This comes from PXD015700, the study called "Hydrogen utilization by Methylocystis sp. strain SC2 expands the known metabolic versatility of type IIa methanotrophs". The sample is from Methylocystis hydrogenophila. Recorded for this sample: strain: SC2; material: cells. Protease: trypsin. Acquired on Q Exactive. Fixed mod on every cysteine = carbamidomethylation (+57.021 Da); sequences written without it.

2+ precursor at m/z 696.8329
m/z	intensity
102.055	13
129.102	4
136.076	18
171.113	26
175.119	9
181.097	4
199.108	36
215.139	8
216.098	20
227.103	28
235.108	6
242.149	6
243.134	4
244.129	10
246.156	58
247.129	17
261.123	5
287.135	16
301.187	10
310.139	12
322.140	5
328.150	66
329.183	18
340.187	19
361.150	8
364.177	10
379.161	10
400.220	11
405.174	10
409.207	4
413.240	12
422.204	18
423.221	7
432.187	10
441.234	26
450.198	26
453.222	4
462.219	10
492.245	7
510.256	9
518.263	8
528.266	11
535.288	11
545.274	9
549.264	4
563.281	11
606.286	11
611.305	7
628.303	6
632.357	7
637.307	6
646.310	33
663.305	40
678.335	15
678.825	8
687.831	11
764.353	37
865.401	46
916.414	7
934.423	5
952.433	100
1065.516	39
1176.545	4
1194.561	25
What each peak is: 175.119 -> y1 | 246.156 -> y2 | 549.264 -> y5 | 606.286 -> y6 | 663.305 -> y7 | 764.353 -> y8 | 865.401 -> y9 | 952.433 -> y10 | 1065.516 -> y11 | 1194.561 -> y12 | 646.310 -> y13++ | 199.108 -> b2 | 328.150 -> b3 | 441.234 -> b4 | 528.266 -> b5 | 934.423 -> y10-H2O | 1176.545 -> y12-H2O | 637.307 -> y13-H2O++ | 181.097 -> b2-H2O | 310.139 -> b3-H2O | 423.221 -> b4-H2O | 510.256 -> b5-H2O | 611.305 -> b6-H2O | 171.113 -> a2 | 413.240 -> a4 | 687.831 -> precursor-H2O++ | 215.139 -> internal EL-CO | 216.098 -> internal TGG | 227.103 -> internal PE | 243.134 -> internal EL | 340.187 -> internal PEL | 102.055 -> immonium E
Candidate sequences:
1) TPELSTTGGTSDAR (very high, 99%)
Molecular formula: C55H93N17O25
Mass error: -1.2 ppm
Bond coverage: 11 of 13
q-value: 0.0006
Protein match: Succinyl-diaminopimelate desuccinylase (dapE, A0ABX6EF82)
Neutral mass: 1391.651 Da